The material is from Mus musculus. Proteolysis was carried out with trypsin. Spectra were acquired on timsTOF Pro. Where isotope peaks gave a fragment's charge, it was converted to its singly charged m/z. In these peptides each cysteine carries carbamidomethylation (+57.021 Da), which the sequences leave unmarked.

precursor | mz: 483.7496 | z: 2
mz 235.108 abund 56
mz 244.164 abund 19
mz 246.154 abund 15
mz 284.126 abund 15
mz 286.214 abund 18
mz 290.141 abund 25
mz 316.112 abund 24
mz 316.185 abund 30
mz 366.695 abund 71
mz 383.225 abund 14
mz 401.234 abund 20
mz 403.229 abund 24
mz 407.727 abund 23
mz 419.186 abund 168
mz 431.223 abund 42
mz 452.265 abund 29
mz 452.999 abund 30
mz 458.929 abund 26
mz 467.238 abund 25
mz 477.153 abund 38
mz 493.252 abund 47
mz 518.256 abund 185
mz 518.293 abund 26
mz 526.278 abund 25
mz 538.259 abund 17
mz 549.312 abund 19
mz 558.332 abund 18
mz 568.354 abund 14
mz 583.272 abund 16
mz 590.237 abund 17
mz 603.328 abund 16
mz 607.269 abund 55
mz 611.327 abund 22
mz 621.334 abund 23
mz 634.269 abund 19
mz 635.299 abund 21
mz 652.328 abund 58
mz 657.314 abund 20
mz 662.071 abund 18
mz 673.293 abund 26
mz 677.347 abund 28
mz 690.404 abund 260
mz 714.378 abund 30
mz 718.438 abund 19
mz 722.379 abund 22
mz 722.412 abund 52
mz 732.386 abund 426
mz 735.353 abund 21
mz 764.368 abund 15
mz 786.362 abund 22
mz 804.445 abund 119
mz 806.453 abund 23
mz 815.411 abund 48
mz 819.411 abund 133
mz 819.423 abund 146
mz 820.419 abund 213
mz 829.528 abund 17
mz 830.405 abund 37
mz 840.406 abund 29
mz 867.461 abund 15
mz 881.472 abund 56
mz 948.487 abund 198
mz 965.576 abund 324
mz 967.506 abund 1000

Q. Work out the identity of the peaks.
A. y2 = 290.141; y3 = 419.186; y4 = 518.256; y5 = 732.386; y5^2 = 366.695; y6 = 819.423; b2 = 235.108; b5 = 677.347; y5-H2O = 714.378; b3-H2O = 431.223; int SK[hydroxyisobutyryl]V-H2O = 383.225; int SK[hydroxyisobutyryl]V = 401.234

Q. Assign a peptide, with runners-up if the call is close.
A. FSK[hydroxyisobutyryl]VEDR, probability 0.90

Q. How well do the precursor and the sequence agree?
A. Error +2.9 ppm vs. calculated m/z 483.7482.

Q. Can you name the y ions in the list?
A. y2, y3, y4, y5 and y6.

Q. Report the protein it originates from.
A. Unconventional myosin-Id (Myo1d, Q5SYD0), residues 869 to 875.

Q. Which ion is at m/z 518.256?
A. The peak at m/z 518.256 is assigned to y4, which represents the last 4 residues (VEDR), charge 1+.